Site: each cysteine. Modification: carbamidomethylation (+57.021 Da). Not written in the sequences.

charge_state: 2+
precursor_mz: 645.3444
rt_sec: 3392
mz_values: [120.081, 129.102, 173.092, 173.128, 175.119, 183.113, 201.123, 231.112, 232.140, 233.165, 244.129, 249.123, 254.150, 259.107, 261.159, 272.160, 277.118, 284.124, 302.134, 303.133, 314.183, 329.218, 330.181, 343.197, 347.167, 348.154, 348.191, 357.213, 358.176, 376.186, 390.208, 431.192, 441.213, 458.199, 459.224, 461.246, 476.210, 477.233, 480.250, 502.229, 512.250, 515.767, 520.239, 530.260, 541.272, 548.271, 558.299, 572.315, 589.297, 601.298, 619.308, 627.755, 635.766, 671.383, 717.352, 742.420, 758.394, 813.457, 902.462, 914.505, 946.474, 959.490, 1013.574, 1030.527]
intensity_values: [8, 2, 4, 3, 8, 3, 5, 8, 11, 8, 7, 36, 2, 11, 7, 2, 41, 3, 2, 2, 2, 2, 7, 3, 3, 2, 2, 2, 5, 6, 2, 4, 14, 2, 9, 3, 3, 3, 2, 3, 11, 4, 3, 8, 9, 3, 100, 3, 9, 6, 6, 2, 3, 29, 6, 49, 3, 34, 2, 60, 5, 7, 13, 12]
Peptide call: EFVTAAIPASQR - 0.99
Chemical formula: C57H92N16O18
Matched intensity: 76%
Bond coverage: 9 of 11
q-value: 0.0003
Protein's organism: Phaffia rhodozyma
Order not shown by the fragments: E1-F2, S10-Q11
What each peak is:
120.08  Imm-F
173.09  internal TA
173.13  internal VT-CO
175.12  y1
183.11  internal VT-H2O
201.12  internal VT
244.13  internal TAA
249.12  a2
254.15  internal VTA-H2O
259.11  b2-H2O
272.16  internal VTA
277.12  b2
343.20  internal VTAA
348.19  a3
357.21  internal TAAI
358.18  b3-H2O
376.19  b3
390.21  y3
459.22  b4-H2O
461.25  y4
477.23  b4
530.26  b5-H2O
541.27  y5-NH3
548.27  b5
558.30  y5
572.32  y11-NH3++
601.30  b6-H2O
619.31  b6
671.38  y6
742.42  y7
813.46  y8
914.51  y9
1013.57  y10

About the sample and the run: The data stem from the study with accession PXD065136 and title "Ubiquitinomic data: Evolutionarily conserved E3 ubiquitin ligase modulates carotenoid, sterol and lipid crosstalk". The analysed material came from Phaffia rhodozyma. The sample: strain: CBS 6938; material: cells; time: 12 h culture; extract: K-ε-GG ubiquitin remnant peptide enrichment. Digest: trypsin. Spectra from Q Exactive HF-X, fragmentation method HCD.